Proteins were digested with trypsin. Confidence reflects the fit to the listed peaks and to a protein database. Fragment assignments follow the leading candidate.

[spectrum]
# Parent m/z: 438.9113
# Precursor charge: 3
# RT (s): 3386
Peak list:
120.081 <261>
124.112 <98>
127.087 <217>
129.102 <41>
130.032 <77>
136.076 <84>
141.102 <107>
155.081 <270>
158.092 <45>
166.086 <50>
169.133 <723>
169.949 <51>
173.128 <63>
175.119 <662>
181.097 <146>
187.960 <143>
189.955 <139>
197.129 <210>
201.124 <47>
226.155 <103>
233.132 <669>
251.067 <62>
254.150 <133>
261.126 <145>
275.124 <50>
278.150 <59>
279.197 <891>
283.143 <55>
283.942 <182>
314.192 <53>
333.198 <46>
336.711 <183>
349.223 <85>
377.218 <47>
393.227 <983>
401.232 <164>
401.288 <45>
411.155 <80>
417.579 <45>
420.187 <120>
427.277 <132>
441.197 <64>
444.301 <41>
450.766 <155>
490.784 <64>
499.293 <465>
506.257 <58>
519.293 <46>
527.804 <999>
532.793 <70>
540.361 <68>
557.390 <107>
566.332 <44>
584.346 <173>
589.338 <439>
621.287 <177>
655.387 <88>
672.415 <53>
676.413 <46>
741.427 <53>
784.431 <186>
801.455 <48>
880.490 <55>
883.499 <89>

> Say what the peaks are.
175.119 y1
444.301 y3
557.390 y4
279.197 y4^2
672.415 y5
336.711 y5^2
801.455 y6
401.232 y6^2
450.766 y7^2
499.293 y8^2
333.198 y8^3
527.804 y9^2
584.346 y10^2
261.126 b2
158.092 y1-NH3
314.192 y2-NH3
427.277 y3-NH3
540.361 y4-NH3
655.387 y5-NH3
784.431 y6-NH3
883.499 y7-NH3
490.784 y8-NH3^2
519.293 y9-NH3^2
197.129 b2-CH4SO
254.150 b3-CH4SO
233.132 a2
417.579 parent-CH4SO^3
127.087 internal GP-CO
155.081 internal GP
441.197 internal PVED

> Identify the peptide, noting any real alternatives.
M[+15.9949]LGPVEDILRR
Probability: 0.99